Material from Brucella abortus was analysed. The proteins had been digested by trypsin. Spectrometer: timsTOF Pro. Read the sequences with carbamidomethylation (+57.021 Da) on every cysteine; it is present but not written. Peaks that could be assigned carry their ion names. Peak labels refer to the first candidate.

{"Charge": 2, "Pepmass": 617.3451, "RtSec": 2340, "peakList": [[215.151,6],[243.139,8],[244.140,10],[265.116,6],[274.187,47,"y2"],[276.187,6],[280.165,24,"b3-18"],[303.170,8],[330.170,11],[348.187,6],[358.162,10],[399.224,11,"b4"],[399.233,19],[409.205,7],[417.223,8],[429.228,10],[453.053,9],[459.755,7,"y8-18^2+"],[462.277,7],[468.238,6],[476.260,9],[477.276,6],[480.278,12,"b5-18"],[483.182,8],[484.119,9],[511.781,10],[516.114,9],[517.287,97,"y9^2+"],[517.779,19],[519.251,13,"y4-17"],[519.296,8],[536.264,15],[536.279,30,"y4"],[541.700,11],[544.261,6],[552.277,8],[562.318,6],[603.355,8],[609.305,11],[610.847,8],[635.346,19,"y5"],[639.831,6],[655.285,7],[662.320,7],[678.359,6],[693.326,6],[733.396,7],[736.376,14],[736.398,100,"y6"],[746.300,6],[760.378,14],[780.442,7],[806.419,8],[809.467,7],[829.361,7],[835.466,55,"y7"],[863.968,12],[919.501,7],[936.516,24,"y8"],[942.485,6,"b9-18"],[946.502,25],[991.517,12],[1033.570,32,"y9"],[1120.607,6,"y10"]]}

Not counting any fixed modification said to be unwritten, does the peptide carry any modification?
None.

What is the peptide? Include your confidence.
LSPTVTVFDVR
Confidence: 99%

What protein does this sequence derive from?
Nitrous-oxide reductase (nosZ, Q576Z2), residues 343 to 353.

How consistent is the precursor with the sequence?
m/z (calc) = 617.3455; error = -0.7 ppm.

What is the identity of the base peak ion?
Peak m/z 736.398 -> y6: the last 6 residues (TVFDVR), charge 1+.